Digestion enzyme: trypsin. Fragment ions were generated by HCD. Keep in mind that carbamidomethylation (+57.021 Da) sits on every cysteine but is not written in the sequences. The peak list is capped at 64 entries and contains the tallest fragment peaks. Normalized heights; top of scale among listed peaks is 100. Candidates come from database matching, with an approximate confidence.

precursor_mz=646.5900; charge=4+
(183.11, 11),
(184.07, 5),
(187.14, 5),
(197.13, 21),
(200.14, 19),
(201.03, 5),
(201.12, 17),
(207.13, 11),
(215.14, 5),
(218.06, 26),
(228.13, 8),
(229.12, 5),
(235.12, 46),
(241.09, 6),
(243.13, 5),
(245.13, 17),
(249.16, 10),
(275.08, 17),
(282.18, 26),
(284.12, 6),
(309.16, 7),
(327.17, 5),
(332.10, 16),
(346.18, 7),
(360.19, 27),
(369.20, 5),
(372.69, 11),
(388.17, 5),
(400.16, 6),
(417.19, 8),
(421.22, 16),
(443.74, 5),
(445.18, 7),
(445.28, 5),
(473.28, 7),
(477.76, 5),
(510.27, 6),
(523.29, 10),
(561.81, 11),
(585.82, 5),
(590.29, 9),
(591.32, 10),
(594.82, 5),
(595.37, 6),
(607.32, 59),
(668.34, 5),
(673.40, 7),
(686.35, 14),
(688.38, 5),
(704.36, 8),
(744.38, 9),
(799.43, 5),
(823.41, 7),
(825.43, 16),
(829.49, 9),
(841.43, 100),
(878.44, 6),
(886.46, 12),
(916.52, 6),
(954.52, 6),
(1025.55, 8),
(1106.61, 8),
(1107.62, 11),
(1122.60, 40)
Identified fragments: 183.11: internal IS-H2O | 197.13: internal PV | 200.14: internal NL-CO | 201.12: internal IS | 207.13: internal PH-CO | 218.06: internal GC | 228.13: internal NL | 235.12: internal PH | 245.13: y2-NH3 | 275.08: internal CN | 282.18: internal LPA | 327.17: b3-H2O | 332.10: internal GCN | 346.18: internal PTF | 360.19: internal PVY | 372.69: y6 2+ | 388.17: internal CNL | 421.22: y7 2+ | 443.74: b8-H2O 2+ | 445.18: internal IGCN | 477.76: y8 2+ | 510.27: y4 | 523.29: b5-H2O | 561.81: y10 2+ | 590.29: y5-NH3 | 607.32: y5 | 686.35: b6-H2O | 704.36: b6 | 744.38: y6 | 799.43: b7-H2O | 823.41: y7-H2O | 841.43: y7 | 886.46: b8-H2O | 954.52: y8 | 1025.55: y9 | 1122.60: y10
Proposed peptides:
- ESKPVYISIGCNLPAIPHPTFSR [strong]
Mods: only the fixed ones; Calculated monoisotopic mass: 2582.3315 Da; Cleavages seen: 8 of 22; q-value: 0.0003; Precursor neutral mass: 2582.331 Da; Residues whose order the peaks leave open: E1-Y6, I7-L13, T20-R23